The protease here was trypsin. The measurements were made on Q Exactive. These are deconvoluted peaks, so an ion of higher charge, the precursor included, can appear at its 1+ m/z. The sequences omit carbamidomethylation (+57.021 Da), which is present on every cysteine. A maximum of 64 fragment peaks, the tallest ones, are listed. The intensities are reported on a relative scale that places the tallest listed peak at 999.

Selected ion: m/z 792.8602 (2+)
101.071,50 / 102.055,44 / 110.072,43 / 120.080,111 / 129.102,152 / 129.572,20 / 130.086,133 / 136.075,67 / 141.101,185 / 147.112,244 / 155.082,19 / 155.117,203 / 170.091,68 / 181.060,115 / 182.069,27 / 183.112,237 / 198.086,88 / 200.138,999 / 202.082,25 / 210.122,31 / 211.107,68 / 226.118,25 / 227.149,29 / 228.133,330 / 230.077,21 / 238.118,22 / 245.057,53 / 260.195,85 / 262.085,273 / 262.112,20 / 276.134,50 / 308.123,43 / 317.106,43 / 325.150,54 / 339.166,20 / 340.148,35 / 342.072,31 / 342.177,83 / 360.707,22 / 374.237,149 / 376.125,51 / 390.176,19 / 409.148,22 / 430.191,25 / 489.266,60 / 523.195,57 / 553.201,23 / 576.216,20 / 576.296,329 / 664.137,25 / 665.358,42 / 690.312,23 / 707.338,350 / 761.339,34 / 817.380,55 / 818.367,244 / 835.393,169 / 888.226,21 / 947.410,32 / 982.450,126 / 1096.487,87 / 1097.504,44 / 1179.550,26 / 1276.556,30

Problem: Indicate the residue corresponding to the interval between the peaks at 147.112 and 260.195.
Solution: The match is leucine or isoleucine (L/I): gap 113.083, residue mass 113.084.

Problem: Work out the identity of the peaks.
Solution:
147.11	y1
260.20	y2
374.24	y3
489.27	y4
576.30	y5
707.34	y6
835.39	y7
982.45	y8
228.13	b2
342.18	b3
129.10	y1-H2O
130.09	y1-NH3
690.31	y6-NH3
817.38	y7-H2O
818.37	y7-NH3
210.12	b2-H2O
211.11	b2-NH3
325.15	b3-NH3
200.14	a2
202.08	internal-DN-CO
230.08	internal-DN
262.09	internal-NM[+15.9949]
276.13	internal-FQ
317.11	internal-SDN
376.13	internal-NM[+15.9949]N
390.18	internal-NFQ
430.19	internal-SDNL
523.20	internal-NM[+15.9949]NF
101.07	imm Q
120.08	imm F

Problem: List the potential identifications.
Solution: NINM[+15.9949]NFQMSDNLK [near certain, 99%]

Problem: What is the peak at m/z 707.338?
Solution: The ion at m/z 707.338 is y6, corresponding to the last 6 residues (MSDNLK), charge 1+.